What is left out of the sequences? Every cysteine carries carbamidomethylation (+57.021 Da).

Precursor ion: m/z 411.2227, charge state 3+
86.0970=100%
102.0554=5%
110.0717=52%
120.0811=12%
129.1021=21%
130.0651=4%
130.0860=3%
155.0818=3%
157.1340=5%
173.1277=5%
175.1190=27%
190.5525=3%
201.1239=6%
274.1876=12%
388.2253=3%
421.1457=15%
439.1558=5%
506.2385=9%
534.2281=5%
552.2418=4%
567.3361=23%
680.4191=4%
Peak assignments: immonium L/I (86.0970) | a1 (102.0554) | immonium H (110.0717) | y1 (175.1190) | y2 (274.1876) | b4-H2O (421.1457) | b4 (439.1558) | b5-H2O (534.2281) | b5 (552.2418) | y5 (567.3361) | y6 (680.4191)
Rank 1: EGHDIIGVHVR
Estimated confidence: high
Alternative assignments: none
PTMs: none
Elemental formula: C53H86N18O16
Precursor error: -0.5 ppm
Bonds covered: 5 of 10
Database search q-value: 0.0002
Measured neutral mass: 1230.646 Da

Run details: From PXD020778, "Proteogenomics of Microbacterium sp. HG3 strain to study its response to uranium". Organism: Microbacterium sp. Conditions of this sample: strain: HG3. Digest: trypsin. Note that the instrument was Q Exactive HF.